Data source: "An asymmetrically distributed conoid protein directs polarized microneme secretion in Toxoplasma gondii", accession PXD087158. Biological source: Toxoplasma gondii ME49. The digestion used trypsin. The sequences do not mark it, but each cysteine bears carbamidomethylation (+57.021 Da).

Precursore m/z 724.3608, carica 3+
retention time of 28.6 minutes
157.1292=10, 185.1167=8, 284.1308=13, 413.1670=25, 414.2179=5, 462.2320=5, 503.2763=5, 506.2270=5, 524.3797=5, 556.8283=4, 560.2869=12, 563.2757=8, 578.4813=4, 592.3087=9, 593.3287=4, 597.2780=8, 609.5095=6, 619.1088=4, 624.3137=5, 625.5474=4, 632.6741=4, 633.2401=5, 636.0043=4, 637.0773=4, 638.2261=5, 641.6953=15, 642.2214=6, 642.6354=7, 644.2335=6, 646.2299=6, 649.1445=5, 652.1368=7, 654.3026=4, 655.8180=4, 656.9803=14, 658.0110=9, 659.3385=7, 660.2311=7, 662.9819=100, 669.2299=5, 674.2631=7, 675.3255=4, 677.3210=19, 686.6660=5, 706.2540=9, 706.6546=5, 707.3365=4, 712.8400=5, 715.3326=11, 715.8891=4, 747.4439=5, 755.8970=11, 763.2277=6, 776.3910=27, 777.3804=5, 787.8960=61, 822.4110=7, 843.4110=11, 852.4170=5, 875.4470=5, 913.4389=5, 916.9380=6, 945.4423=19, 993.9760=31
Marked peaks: 413.17 -> internal-PGEE; 462.23 -> y4; 506.23 -> internal-KEM(ox)T; 563.28 -> y5; 662.98 -> y18³⁺; 677.32 -> y6; 686.67 -> y19³⁺; 755.90 -> y14-CH4SO²⁺; 776.39 -> y7; 787.90 -> y14²⁺; 843.41 -> y15-H2O²⁺; 852.42 -> y15²⁺; 875.45 -> y8; 916.94 -> y16²⁺; 945.44 -> y17²⁺; 993.98 -> y18²⁺
Sequences that fit:
1. LAPGEEPPKEM(ox)TVVNTTEGR, secure
Modifications: oxidation on M11
Formula: C91H151N25O34S
Calculated mass: 2170.0576 Da
Precursor error: +1.4 ppm
Bond coverage: 11 of 19
Protein match: non-specific serine/threonine protein kinase (TGME49_253440, S8FAN7)
Residues: 811-830
Neutral mass: 2170.061 Da
Order not fixed by the main ion series: P7-T12, T17-R20